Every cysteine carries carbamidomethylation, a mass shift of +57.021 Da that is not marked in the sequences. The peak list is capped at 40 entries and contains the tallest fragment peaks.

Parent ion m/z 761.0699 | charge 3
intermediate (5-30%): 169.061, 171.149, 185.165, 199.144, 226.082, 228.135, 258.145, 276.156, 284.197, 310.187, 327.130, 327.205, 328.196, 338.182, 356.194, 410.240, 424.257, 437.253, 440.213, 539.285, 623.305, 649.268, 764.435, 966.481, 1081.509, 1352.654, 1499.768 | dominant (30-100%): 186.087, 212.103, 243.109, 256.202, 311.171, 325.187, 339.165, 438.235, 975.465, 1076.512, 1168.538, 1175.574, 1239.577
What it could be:
1) QGGIVVIDPNLVTPTKEDEEK, strong
Error: +1.3 ppm
Matched intensity: 61%
Order taken from the database: Q1-G2, V5-D8, P9-L11, P14-K16, E17-E19, E20-K21
Fragment matches: 169.06 (b_2-NH3), 171.15 (int. VV-CO), 186.09 (b_2), 199.14 (int. VV), 212.10 (int. PN), 226.08 (b_3-NH3), 228.14 (int. NL), 243.11 (b_3), 258.15 (y_2-H2O), 276.16 (y_2), 325.19 (int. PNL), 327.13 (int. DPN), 327.21 (int. NLV), 328.20 (a_4), 338.18 (b_4-H2O), 339.17 (b_4-NH3), 356.19 (b_4), 424.26 (int. PNLV), 437.25 (b_5-H2O), 438.24 (b_5-NH3), 440.21 (int. IDPN), 649.27 (y_5), 764.44 (b_8-H2O), 975.47 (y_8), 1076.51 (y_9), 1175.57 (y_10), 1499.77 (y_13)

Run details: The proteins underwent trypsin digestion.